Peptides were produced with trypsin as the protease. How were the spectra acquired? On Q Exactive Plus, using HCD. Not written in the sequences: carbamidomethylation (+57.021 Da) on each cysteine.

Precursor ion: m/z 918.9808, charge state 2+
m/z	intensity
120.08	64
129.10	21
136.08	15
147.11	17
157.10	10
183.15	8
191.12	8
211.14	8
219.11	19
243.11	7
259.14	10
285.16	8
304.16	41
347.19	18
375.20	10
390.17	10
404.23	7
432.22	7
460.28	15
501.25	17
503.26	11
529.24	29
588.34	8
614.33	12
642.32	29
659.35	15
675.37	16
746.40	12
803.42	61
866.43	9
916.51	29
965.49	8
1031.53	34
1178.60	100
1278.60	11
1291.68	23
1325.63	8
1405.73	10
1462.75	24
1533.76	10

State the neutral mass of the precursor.
Take the m/z, subtract 1.00728, multiply what remains by 2, and you get 1835.947 Da.

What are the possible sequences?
{"GVFAGNIFDLGASQLAEK": "almost certain"}

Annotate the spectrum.
147.11  y1
347.19  y3
460.28  y4
588.34  y5
675.37  y6
746.40  y7
803.42  y8
916.51  y9
1031.53  y10
1178.60  y11
1291.68  y12
1405.73  y13
1462.75  y14
157.10  b2
304.16  b3
375.20  b4
432.22  b5
659.35  b7
529.24  b6-NH3
642.32  b7-NH3
129.10  a2
404.23  a5
191.12  int(FA-CO)
219.11  int(FA)
243.11  int(AGN)
285.16  int(GNI)
390.17  int(FAGN)
120.08  imm(F)

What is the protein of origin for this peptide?
Damage-control phosphatase ARMT1-like metal-binding domain-containing protein (MARPO_0021s0096, A0A2R6XDQ8), residues 157 to 174.